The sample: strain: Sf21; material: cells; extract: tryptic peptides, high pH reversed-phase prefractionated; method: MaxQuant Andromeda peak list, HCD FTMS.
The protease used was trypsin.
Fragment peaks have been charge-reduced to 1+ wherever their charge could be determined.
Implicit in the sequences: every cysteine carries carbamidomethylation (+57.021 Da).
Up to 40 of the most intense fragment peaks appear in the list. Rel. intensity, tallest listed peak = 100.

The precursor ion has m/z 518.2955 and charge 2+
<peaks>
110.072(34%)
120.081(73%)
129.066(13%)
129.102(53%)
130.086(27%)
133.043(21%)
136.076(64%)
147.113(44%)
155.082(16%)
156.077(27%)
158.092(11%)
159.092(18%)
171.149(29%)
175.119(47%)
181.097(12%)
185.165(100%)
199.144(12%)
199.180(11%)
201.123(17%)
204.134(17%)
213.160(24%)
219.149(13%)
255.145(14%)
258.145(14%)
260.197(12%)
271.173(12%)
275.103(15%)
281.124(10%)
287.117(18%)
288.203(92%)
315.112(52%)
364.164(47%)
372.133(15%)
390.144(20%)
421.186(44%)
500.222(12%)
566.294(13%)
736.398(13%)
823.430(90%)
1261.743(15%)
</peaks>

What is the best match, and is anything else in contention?
LVSGIYDLR 0.99

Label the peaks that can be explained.
185.165 [a2]; 288.203 [y2]; 823.430 [y7]; 136.076 [immonium Y]; 175.119 [y1]; 213.160 [b2]; 258.145 [internal SGI]; 736.398 [y6]; 566.294 [y4]; 158.092 [y1-NH3]

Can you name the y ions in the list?
y1, y2, y4, y6 and y7.

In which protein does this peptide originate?
Kynurenine formamidase isoform X1 (LOC118262952, A0A9R0CVK1, Spodoptera frugiperda), residues 221 to 229; the same sequence is also encoded elsewhere (other genes: 1).

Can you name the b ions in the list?
b2.